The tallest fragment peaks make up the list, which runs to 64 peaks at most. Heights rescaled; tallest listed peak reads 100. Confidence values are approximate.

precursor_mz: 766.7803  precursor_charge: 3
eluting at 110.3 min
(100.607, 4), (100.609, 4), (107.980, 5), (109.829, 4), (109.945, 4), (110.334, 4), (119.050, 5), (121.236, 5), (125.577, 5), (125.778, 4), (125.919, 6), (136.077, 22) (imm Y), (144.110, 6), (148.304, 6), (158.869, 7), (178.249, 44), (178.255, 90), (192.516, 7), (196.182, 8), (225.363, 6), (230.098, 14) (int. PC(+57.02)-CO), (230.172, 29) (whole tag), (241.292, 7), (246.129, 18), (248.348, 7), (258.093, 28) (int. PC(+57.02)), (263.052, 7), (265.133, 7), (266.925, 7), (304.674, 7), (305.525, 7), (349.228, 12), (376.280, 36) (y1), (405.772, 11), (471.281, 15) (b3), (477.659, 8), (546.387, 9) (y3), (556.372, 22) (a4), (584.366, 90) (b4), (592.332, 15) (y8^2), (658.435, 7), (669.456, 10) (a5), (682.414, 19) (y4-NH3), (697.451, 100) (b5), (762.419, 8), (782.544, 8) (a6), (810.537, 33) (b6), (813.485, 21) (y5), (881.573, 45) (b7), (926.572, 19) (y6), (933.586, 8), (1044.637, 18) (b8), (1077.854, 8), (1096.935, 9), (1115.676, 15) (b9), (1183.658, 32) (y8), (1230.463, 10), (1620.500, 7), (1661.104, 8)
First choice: (+229.16)-GPSIIIAYAPC(+57.02)INH(+15.99)GLK(+229.16) [75%]
Observed mass: 2297.319 Da

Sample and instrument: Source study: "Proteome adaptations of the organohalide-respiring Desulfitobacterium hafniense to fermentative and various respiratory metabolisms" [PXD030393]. Species sampled: Desulfitobacterium hafniense DCB-2. Protein digestion was performed with trypsin. Which instrument and fragmentation? Orbitrap Fusion Lumos and HCD.